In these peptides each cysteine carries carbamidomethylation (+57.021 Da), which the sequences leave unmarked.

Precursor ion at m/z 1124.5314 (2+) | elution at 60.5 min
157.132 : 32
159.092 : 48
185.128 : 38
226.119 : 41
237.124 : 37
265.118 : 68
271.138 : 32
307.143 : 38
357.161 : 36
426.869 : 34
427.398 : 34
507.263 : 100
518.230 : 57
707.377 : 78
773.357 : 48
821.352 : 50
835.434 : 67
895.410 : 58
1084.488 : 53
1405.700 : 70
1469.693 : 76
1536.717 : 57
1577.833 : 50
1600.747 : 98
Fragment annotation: y2+ 307.143 | y4+ 507.263 | y6+ 707.377 | y8+ 835.434 | y14+ 1469.693 | y15+ 1600.747 | b2+ 265.118 | y14-CH4SO+ 1405.700 | b5-NH3+ 518.230 | a2+ 237.124 | int(VGN) 271.138
Peptide call: TYVGNIMTSLDM[Oxidation]AGASISLCK - strong
Mods: oxidation on M12
Molecular formula: C94H158N24O33S3
Theoretical neutral mass: 2247.0585 Da
Error: -4.6 ppm
Intensity explained: 56%
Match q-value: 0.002
From protein: phosphoenolpyruvate--glycerone phosphotransferase (dhaK, E6MJW8)
Position in protein: 289-309
Taxon: Pseudoramibacter alactolyticus

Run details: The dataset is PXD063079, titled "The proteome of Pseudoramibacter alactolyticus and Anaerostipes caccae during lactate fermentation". The study's record names Anaerostipes caccae and Pseudoramibacter alactolyticus. The sample: material: cells; time: mid-exponential phase. Digestion was done with trypsin. The instrument in this experiment was Q Exactive; ions were fragmented by HCD.